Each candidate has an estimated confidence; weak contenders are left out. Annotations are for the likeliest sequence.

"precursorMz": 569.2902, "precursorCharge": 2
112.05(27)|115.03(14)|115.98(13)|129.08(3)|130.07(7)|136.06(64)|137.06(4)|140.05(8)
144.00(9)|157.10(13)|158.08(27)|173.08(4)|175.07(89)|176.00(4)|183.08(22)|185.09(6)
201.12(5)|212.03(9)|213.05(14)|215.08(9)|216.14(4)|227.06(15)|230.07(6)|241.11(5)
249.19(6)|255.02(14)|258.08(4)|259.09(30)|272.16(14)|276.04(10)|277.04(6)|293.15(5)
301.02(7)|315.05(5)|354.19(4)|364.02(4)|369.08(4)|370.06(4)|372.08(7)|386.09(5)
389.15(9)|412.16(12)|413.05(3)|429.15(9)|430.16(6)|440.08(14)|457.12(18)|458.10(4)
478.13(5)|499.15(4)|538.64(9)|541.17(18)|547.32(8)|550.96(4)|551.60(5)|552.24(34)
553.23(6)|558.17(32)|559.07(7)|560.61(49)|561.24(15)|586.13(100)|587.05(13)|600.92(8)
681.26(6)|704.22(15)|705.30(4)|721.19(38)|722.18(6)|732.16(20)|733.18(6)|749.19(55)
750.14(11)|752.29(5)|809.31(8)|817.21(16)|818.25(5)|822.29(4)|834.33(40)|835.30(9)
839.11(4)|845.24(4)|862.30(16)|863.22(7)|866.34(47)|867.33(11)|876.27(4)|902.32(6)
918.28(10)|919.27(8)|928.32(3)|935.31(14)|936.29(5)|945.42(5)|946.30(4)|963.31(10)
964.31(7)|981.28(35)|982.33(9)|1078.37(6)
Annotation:
175.07  y1 +R
276.04  y2 +T
389.15  y3 +L
552.24  y4 +Y
681.26  y5 +E
752.29  y6 +A
809.31  y7 +G
866.34  y8 +G
981.28  y9 +D
272.16  b2 +RD
386.09  b4 +GG
457.12  b5 +A
586.13  b6 +E
749.19  b7 +Y
862.30  b8 +L
963.31  b9 +T
157.10  y1-H2O
158.08  y1-NH3
258.08  y2-H2O
259.09  y2-NH3
372.08  y3-NH3
255.02  b2-NH3
369.08  b4-NH3
440.08  b5-NH3
732.16  b7-NH3
845.24  b8-NH3
945.42  b9-H2O
129.08  a1
301.02  a3
429.15  a5
560.61  prec-H2O 2+
136.06  imm Y
458.10  b5 isotope
553.23  y4 isotope
587.05  b6 isotope
733.18  b7-NH3 isotope
750.14  b7 isotope
863.22  b8 isotope
867.33  y8 isotope
982.33  y9 isotope
Best hit: RDGGAEYLTR - 99%
Modifications: none
Chemical formula: C47H76N16O17
Monoisotopic mass: 1136.5574 Da
Precursor error: +7.4 ppm
Share of listed intensity explained: 59%
Cleavages seen: 9 of 9
Source protein: Putative major head protein (ORF122, F1D1E5)
Cleavage: one end was not made by the enzyme

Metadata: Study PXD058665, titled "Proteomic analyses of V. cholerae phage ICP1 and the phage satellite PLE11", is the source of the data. The study covers Vibrio cholerae O1 biovar El Tor str. N16961 and Vibrio phage ICP1_2006_E. Protease for the digest: trypsin. MS instrument: Orbitrap Fusion Lumos | fragmentation: HCD. The fragment scans are low resolution (about ±0.5 m/z).